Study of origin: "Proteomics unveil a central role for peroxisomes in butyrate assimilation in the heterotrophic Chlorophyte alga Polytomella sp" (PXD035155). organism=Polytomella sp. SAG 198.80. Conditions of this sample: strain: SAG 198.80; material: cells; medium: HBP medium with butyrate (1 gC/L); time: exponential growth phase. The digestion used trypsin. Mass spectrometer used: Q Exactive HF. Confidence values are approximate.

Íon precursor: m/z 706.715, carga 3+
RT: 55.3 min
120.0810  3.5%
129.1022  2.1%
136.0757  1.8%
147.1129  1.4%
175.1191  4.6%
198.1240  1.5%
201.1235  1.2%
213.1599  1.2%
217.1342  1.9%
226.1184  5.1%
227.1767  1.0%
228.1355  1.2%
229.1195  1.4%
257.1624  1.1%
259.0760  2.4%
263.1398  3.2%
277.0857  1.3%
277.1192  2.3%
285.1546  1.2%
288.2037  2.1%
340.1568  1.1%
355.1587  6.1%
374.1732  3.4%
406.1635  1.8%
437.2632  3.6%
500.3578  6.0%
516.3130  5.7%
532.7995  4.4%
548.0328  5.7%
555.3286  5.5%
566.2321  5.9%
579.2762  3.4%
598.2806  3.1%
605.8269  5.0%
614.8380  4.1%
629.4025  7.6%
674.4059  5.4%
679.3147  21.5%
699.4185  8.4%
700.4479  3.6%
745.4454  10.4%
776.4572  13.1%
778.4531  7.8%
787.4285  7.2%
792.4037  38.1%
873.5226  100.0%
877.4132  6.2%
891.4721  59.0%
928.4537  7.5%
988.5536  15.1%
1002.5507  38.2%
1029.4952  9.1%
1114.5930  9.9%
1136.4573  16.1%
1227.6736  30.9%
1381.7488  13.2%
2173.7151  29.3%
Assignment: N(+0.98)GAGAGHLLVPQEPFELLVR
Assignment confidence: good, 95%
Formula: C96H152N26O28
Calculated monoisotopic mass: 2117.1269 Da
Matched intensity: 64%
Cleavages seen: 10 of 19
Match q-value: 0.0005
Measured neutral mass: 2117.123 Da
Interpreted peaks: 873.5226: y7 | 891.4721: b10 | 1002.5507: y8 | 792.4037: b9 | 1227.6736: y10 | 679.3147: b8 | 776.4572: y6 | 629.4025: y5 | 355.1587: internal PQE | 500.3578: y4 | 566.2321: b7 | 226.1184: internal PQ | 605.8269: y10-17^2 | 175.1191: y1 | 437.2632: y7^2 | 120.0810: immonium F | 374.1732: internal EPF | 277.1192: internal FE | 198.1240: internal PQ-28 | 213.1599: internal LV | 340.1568: b8^2 | 257.1624: y2-17 | 227.1767: internal LL